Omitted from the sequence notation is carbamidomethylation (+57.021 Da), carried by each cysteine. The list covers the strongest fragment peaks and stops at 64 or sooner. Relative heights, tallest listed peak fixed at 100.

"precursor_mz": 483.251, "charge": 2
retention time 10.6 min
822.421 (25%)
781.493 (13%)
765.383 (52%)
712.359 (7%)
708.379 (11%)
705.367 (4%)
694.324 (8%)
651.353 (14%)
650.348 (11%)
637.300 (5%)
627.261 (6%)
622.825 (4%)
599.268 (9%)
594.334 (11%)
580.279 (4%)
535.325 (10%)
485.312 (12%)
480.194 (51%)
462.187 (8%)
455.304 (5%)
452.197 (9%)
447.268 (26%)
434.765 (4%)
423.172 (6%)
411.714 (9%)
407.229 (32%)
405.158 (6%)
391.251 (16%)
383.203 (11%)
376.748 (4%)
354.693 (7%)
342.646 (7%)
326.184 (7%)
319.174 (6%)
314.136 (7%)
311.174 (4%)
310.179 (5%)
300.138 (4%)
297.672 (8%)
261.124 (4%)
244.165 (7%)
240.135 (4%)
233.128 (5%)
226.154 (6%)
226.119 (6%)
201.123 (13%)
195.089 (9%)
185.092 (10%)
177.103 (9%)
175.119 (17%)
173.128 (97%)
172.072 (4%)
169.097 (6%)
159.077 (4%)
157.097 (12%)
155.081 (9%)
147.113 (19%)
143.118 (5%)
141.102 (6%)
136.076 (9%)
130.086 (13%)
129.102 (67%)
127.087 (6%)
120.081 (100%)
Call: SLDDKPYK, secure, 99%
Elemental formula: C43H68N10O15 | Matched intensity: 36% | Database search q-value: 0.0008 | Protein: Zinc finger protein 22 (ZNF22, P17026) | Protein positions: 49-56 | Neutral mass: 964.487 Da | Residues whose order the peaks leave open: S1-L2
Fragment matches: 147.113 is y1, 310.179 is y2, 407.229 is y3, 535.325 is y4, 650.348 is y5, 765.383 is y6, 201.123 is b2, 129.102 is y1-H2O, 130.086 is y1-NH3, 173.128 is a2, 136.076 is imm. Y

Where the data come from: Species: Homo sapiens. Cleavage enzyme: trypsin. Tandem mass spectra were obtained on Orbitrap Exploris 480 by means of HCD fragmentation.